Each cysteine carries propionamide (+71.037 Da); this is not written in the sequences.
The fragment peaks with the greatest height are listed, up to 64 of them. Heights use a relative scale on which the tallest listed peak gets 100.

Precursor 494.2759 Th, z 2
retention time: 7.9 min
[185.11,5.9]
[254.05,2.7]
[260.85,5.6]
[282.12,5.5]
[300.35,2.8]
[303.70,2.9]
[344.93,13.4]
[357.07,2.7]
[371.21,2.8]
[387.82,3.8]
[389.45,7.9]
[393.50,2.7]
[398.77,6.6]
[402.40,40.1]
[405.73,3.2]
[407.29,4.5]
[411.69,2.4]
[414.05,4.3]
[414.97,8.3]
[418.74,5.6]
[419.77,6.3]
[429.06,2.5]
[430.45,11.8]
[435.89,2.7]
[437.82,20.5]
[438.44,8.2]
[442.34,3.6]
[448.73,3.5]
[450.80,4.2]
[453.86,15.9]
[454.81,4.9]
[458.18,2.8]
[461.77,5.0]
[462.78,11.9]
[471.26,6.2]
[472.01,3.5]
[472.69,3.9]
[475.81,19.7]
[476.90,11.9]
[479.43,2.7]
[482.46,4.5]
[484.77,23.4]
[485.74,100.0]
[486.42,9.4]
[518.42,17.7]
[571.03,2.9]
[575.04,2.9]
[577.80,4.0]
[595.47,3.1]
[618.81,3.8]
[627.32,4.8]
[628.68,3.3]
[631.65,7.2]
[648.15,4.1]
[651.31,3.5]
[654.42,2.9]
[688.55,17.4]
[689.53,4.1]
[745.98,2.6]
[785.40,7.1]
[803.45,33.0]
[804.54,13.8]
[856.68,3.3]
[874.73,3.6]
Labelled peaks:
y4: 389.45
y5 +E: 518.42
y7 +GI: 688.55
y7^2+: 344.93
y8 +D: 803.45
y8^2+: 402.40
y9^2+ +A: 437.82
b2 +IA: 185.11
b3 +D: 300.35
precursor-H2O^2+: 485.74
y7 M+1: 689.53
y8 M+1: 804.54
Best candidate: IADGIEKGGK
Confidence: 0.99
Error: -2.4 ppm | Explained intensity: 49% | Cleavages seen: 5 of 9 | Protein: Flavodoxin (CPZ25_006100, A0A4P9C694) | Taxon: Eubacterium maltosivorans | Order not shown by the fragments: G4-I5, K7-K10

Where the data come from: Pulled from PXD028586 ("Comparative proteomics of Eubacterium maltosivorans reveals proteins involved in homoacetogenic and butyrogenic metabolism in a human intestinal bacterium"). The sample material stems from Eubacterium maltosivorans. The sample: material: cells; time: late exponential phase. The proteins underwent trypsin digestion. The instrument in this experiment was LTQ Orbitrap; ions were fragmented by CID. Fragment tolerance: 0.5 m/z.